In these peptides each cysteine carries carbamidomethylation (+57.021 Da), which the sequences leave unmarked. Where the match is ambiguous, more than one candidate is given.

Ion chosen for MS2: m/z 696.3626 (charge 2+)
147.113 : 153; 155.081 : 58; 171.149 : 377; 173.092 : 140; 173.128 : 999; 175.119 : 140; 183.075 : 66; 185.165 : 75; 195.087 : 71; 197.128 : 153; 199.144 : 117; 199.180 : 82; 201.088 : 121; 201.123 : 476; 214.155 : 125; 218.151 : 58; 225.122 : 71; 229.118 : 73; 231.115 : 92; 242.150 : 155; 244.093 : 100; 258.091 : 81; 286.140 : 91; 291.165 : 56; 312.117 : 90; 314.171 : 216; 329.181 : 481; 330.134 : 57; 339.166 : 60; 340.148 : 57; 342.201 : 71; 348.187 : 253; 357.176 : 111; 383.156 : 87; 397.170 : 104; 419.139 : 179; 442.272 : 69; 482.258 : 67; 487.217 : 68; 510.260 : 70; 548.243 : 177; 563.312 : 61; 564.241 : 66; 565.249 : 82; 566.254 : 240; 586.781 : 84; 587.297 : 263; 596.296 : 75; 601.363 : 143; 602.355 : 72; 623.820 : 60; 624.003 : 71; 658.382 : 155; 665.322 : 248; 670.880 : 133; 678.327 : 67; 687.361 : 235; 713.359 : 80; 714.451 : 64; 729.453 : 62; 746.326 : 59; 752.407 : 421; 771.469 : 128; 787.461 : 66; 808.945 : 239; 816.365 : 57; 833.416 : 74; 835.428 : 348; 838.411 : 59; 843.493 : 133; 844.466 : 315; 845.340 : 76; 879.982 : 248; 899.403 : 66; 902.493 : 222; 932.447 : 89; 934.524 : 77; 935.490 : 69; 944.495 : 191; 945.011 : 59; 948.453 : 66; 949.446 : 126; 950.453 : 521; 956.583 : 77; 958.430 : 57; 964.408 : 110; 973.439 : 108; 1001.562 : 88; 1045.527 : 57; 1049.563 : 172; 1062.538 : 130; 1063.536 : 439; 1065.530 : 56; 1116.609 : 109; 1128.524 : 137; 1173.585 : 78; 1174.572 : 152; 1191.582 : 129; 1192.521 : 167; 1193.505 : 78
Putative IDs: {"SIQLDGLVW(+31.99)GGSK": "90%"}
Elemental formula: C61H98N16O21; Calculated mass: 1390.7092 Da; Precursor error: +1.0 ppm; Bonds covered: 9 of 12; Stretches of unproven order: S1-I2, G6-L7, G11-S12
Peak assignments: y1 147.113 | y3 291.165 | y4 348.187 | y5 566.254 | y6 665.322 | y8 835.428 | y9 950.453 | y10 1063.536 | y11^2+ 596.296 | b2 201.123 | b3 329.181 | y5-H2O 548.243 | y9-H2O 932.447 | y10-H2O 1045.527 | y11-H2O 1173.585 | y11-NH3 1174.572 | y11-H2O^2+ 587.297 | a2 173.128 | internal-LDG 286.140 | internal-QLD 357.176

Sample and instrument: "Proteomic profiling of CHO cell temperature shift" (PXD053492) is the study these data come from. The sample was obtained from Cricetulus griseus. Recorded for this sample: strain: CHO-K1 (monoclonal antibody producing); material: cells; medium: SFM-II; treatment: temperature shift to 31 °C. Peptides were generated by digestion with trypsin. How were the spectra acquired? On Orbitrap Eclipse, using HCD.